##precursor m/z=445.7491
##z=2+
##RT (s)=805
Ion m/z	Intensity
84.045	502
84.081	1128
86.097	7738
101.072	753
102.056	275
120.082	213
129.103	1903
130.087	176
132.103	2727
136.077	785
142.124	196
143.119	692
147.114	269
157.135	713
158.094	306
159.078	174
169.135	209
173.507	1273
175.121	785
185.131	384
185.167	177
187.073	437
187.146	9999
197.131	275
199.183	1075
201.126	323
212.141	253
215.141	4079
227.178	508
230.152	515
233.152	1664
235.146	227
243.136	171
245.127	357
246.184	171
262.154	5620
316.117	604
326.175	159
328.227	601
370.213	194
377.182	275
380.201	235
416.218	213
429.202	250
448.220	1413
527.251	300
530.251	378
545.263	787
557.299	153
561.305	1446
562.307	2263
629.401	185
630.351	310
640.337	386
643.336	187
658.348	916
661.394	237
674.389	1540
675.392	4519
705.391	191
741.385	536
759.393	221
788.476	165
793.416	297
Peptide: TKGEELTL - 99%
Mods: none; Theoretical neutral mass: 889.4757 Da; Precursor mass error: +9.0 ppm; Matched intensity: 37%; Protein: Argininosuccinate synthase (ARG1, P22768); Residues the ladder does not order: T1-K2, G3-E4
Peak assignments: E-H2O immonium (84.045), K-NH3 immonium (84.081), L/I immonium (86.097), E immonium (102.056), y1 (132.103), b2-H2O (212.141), y2-H2O (215.141), b2 (230.152), y2 (233.152), internal GEE (316.117), y3-H2O (328.227), b7^2 (380.201), b4 (416.218), internal GEEL (429.202), b5-H2O (527.251), b5 (545.263), a6 (630.351), b6-H2O (640.337), y6-H2O (643.336), b6 (658.348), b7-H2O (741.385), b7 (759.393)

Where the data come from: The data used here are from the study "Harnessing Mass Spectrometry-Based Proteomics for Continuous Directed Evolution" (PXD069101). Derived from Saccharomyces cerevisiae. Recorded for this sample: method: nano C18 LC, Orbitrap Fusion DDA, label-free. Protease for the digest: trypsin. Method used for fragmentation: HCD.